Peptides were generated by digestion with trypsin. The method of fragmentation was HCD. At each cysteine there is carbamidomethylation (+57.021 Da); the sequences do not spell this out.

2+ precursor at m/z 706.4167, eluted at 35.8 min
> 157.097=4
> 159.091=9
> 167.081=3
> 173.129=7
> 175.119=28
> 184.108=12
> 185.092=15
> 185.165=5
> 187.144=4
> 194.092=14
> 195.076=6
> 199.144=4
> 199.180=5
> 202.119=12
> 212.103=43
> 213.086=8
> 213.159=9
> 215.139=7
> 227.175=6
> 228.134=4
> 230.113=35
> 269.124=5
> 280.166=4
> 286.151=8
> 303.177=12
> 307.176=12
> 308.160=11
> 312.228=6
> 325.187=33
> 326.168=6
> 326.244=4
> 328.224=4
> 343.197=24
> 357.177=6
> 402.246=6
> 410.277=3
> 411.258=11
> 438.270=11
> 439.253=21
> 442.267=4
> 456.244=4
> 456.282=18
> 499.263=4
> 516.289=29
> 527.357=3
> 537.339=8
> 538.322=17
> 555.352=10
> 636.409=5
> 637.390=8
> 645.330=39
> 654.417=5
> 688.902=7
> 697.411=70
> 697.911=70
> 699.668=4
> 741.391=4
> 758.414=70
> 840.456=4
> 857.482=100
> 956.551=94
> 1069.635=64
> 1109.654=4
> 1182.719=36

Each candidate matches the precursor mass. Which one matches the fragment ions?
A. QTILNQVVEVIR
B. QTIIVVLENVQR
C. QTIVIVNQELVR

B fits best. Matched b and y ion counts: 7 for A, 16 for B and 10 for C.

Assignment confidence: confident, 99%
Ion assignments: y1 at 175.119 | y2 at 303.177 | y3 at 402.246 | y4 at 516.289 | y5 at 645.330 | y6 at 758.414 | y7 at 857.482 | y8 at 956.551 | y9 at 1069.635 | y10 at 1182.719 | b2 at 230.113 | b3 at 343.197 | b4 at 456.282 | b5 at 555.352 | b6 at 654.417 | b10 at 1109.654 | y2-NH3 at 286.151 | y4-NH3 at 499.263 | y6-NH3 at 741.391 | y7-NH3 at 840.456 | b2-H2O at 212.103 | b2-NH3 at 213.086 | b3-H2O at 325.187 | b3-NH3 at 326.168 | b4-H2O at 438.270 | b4-NH3 at 439.253 | b5-H2O at 537.339 | b5-NH3 at 538.322 | b6-H2O at 636.409 | b6-NH3 at 637.390 | a2 at 202.119 | a5 at 527.357 | prec-H2O^2 at 697.411 | internal IV-CO at 185.165 | internal TI-CO at 187.144 | internal VV at 199.144 | internal II-CO at 199.180 | internal IV at 213.159 | internal TI at 215.139 | internal II at 227.175 | internal VQ at 228.134 | internal IVV at 312.228 | internal IIV at 326.244 | internal TII at 328.224 | internal LEN at 357.177 | internal VLEN at 456.244 | prec-H2O^2 iso1 at 697.911